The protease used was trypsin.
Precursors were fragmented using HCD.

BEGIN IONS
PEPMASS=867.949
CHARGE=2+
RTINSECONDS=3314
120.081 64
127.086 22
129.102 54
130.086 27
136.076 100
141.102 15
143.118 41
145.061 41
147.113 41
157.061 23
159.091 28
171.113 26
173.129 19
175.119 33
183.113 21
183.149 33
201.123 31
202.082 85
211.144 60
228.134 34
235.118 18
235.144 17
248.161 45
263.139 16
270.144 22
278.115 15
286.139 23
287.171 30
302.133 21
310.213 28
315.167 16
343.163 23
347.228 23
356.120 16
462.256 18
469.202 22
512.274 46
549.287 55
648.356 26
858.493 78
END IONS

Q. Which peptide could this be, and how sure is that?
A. SGGLGDLNYPLVSDVTK
Match confidence: 99%

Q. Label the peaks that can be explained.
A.
| m/z | ion |
|---|---|
| 129.10 | y1-H2O+ |
| 130.09 | y1-NH3+ |
| 136.08 | Y immonium |
| 143.12 | internal-GL-CO |
| 145.06 | b2+ |
| 147.11 | y1+ |
| 171.11 | internal-GL |
| 173.13 | internal-VT-CO |
| 183.11 | internal-VT-H2O |
| 183.15 | internal-PL-CO |
| 201.12 | internal-VT |
| 202.08 | b3+ |
| 211.14 | internal-PL |
| 228.13 | internal-LN |
| 248.16 | y2+ |
| 278.12 | internal-NY |
| 286.14 | internal-LGD |
| 287.17 | a4+ |
| 302.13 | internal-VSD |
| 310.21 | internal-PLV |
| 315.17 | b4+ |
| 343.16 | internal-DLN |
| 347.23 | y3+ |
| 462.26 | y4+ |
| 469.20 | b6-H2O+ |
| 512.27 | internal-PLVSD |
| 549.29 | y5+ |
| 648.36 | y6+ |
| 858.49 | y8+ |